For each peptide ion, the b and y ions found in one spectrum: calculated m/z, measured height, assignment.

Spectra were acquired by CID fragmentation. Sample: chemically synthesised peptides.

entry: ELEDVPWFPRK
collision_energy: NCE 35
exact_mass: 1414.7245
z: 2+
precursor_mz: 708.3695
mzs: [243.134, 303.214, 367.211, 372.177, 400.267, 415.737, 465.271, 487.203, 522.785, 547.335, 586.272, 587.306, 635.317, 643.848, 683.325, 733.414, 830.467, 869.404, 929.536, 1016.472, 1044.562, 1113.525, 1173.605, 1269.626, 1286.689]
intensities: [2, 1, 1, 1, 11, 5, 11, 9, 4, 8, 10, 9, 1, 7, 1, 4, 100, 1, 17, 3, 5, 1, 3, 1, 1]
annotation: ["b(2)", "y(2)", "y(5)++", "b(3)", "y(3)", "y(6)++", "y(7)++", "b(4)", "y(8)++", "y(4)", "b(5)", "y(9)++", "b(10)++", "y(10)++", "b(6)", "y(5)", "y(6)", "b(7)", "y(7)", "b(8)", "y(8)", "b(9)", "y(9)", "b(10)", "y(10)"]

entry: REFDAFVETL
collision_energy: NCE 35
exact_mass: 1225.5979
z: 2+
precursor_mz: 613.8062
mzs: [233.150, 286.151, 310.145, 362.192, 383.680, 433.214, 433.219, 461.261, 497.735, 548.246, 548.259, 619.283, 679.366, 766.352, 794.393, 865.420, 941.461, 994.463, 1070.504, 1095.510]
intensities: [16, 1, 1, 8, 1, 4, 4, 5, 26, 100, 100, 1, 1, 12, 1, 32, 1, 38, 1, 4]
annotation: ["y(2)", "b(2)", "b(5)++", "y(3)", "b(6)++", "b(7)++", "b(3)", "y(4)", "b(8)++", "b(4)", "b(9)++", "b(5)", "y(6)", "b(6)", "y(7)", "b(7)", "y(8)", "b(8)", "y(9)", "b(9)"]

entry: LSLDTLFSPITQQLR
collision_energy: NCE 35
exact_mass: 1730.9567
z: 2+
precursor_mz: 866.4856
mzs: [288.203, 314.207, 416.262, 428.256, 429.234, 530.282, 544.320, 545.306, 643.366, 645.368, 652.372, 758.452, 766.428, 790.435, 809.944, 855.505, 877.467, 942.537, 974.519, 1087.603, 1089.605, 1188.651, 1202.689, 1303.737, 1316.710, 1418.764, 1444.768, 1531.848, 1557.852, 1618.880]
intensities: [1, 1, 4, 1, 8, 7, 14, 2, 10, 17, 1, 3, 3, 15, 2, 73, 3, 100, 1, 6, 94, 2, 20, 13, 2, 5, 1, 1, 4, 1]
annotation: ["y(2)", "b(3)", "y(3)", "y(7)++", "b(4)", "b(5)", "y(4)", "y(9)++", "b(6)", "y(5)", "y(11)++", "y(6)", "y(13)++", "b(7)", "y(14)++", "y(7)", "b(8)", "y(8)", "b(9)", "b(10)", "y(9)", "b(11)", "y(10)", "y(11)", "b(12)", "y(12)", "b(13)", "y(13)", "b(14)", "y(14)"]

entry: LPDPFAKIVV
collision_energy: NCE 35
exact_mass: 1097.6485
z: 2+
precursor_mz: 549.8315
mzs: [211.144, 217.155, 265.189, 326.171, 330.239, 338.723, 385.216, 387.250, 423.224, 441.758, 444.763, 458.334, 491.292, 493.289, 529.371, 570.292, 641.329, 676.439, 769.424, 773.492, 882.508, 888.519, 981.577, 985.572]
intensities: [8, 16, 1, 44, 2, 2, 5, 16, 2, 15, 20, 9, 100, 99, 10, 6, 22, 6, 35, 77, 29, 25, 25, 5]
annotation: ["b(2)", "y(2)", "y(5)++", "b(3)", "y(3)", "y(6)++", "b(7)++", "y(7)++", "b(4)", "b(8)++", "y(8)++", "y(4)", "b(9)++", "y(9)++", "y(5)", "b(5)", "b(6)", "y(6)", "b(7)", "y(7)", "b(8)", "y(8)", "b(9)", "y(9)"]

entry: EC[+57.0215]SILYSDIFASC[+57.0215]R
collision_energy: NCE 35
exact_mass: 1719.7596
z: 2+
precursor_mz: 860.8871
mzs: [290.081, 335.150, 377.113, 422.182, 478.219, 490.197, 493.219, 559.750, 603.281, 616.292, 640.287, 716.350, 753.371, 766.344, 796.366, 853.376, 868.398, 955.430, 968.403, 1081.487, 1118.494, 1228.555, 1231.578, 1299.593, 1344.662, 1386.625, 1431.694, 1546.655, 1591.724]
intensities: [2, 7, 2, 31, 1, 5, 31, 1, 11, 3, 53, 3, 16, 15, 6, 1, 16, 79, 5, 14, 100, 13, 61, 13, 6, 3, 9, 2, 1]
annotation: ["b(2)", "y(2)", "b(3)", "y(3)", "y(8)++", "b(4)", "y(4)", "y(9)++", "b(5)", "y(10)++", "y(5)", "y(12)++", "y(6)", "b(6)", "y(13)++", "b(7)", "y(7)", "y(8)", "b(8)", "b(9)", "y(9)", "b(10)", "y(10)", "b(11)", "y(11)", "b(12)", "y(12)", "b(13)", "y(13)"]